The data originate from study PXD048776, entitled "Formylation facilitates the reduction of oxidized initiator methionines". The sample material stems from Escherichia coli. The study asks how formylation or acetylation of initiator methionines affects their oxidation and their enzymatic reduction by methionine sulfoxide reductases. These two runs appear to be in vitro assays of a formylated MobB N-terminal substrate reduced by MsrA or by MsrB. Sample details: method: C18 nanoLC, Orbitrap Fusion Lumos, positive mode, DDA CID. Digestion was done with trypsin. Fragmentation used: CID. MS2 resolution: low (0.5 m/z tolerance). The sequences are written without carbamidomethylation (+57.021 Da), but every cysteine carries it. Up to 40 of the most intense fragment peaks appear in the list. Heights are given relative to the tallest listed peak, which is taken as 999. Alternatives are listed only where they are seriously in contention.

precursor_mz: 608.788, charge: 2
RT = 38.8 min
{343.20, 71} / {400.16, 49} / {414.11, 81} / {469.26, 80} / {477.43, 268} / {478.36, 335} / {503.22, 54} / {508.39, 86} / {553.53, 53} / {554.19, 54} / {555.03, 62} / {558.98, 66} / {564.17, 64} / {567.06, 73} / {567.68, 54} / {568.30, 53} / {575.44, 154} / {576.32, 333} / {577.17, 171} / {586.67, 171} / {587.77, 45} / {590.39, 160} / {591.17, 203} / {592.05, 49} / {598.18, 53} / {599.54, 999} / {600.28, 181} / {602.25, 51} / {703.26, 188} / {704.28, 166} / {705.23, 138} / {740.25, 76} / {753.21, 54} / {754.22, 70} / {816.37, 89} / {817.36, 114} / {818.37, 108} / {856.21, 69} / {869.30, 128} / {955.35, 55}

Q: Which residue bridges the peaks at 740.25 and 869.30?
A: Between the peaks lies a gap of 129.05, matching glutamate (E), for which the residue mass is 129.04.

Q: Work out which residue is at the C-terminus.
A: The residue is arginine (R).

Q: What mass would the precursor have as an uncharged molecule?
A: A neutral mass of 1215.561 Da follows from (m/z − 1.00728) × 2.

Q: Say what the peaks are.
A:
343.20: y3 +PAR
414.11: y4 +A
577.17: y5 +Y
740.25: y6 +Y
869.30: y7 +E
856.21: b7-H2O
599.54: precursor-H2O^2

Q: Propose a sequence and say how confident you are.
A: M(ox)TVEYYAPAR (prob. 99%)

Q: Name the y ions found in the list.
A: y3, y4, y5, y6 and y7.